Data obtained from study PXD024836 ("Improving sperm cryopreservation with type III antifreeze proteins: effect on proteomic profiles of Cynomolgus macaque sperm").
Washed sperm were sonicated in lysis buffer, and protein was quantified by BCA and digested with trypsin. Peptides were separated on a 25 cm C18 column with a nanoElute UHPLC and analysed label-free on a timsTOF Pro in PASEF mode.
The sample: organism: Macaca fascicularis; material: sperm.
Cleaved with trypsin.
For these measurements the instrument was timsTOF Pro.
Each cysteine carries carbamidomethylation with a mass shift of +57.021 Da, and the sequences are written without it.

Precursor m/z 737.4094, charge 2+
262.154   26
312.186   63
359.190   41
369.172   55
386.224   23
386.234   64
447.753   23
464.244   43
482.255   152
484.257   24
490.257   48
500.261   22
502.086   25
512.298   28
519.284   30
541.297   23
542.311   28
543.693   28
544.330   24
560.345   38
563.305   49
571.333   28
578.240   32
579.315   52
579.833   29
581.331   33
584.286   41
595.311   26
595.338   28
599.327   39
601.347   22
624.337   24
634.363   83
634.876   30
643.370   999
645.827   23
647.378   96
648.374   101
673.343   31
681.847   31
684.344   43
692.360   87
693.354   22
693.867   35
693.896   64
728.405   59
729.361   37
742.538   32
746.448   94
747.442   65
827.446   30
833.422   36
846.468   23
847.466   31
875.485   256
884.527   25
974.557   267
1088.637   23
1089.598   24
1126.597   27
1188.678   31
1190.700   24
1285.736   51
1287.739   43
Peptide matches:
#1 STPTLVEVSRSLGK [99%]
Modifications: none | Calculated mass: 1472.8199 Da | Precursor error: -10.6 ppm | Intensity explained: 62% | Backbone bonds with an ion: 10 of 13 | Observed mass: 1472.804 Da | Residues whose order the peaks leave open: R10-S11, L12-K14
Fragment annotation:
* 643.37 = y12++
* 974.56 = y9
* 875.49 = y8
* 482.26 = b5-H2O
* 647.38 = y6
* 746.45 = y7
* 634.36 = y12-H2O++
* 386.23 = y4-H2O
* 693.90 = y13++
* 728.41 = p-H2O++
* 369.17 = b4-H2O
* 579.32 = b11++
* 1285.74 = y12
* 599.33 = b6
* 560.35 = y5
* 581.33 = b6-H2O
* 1188.68 = y11
* 827.45 = b8
* 544.33 = y10++
* 500.26 = b5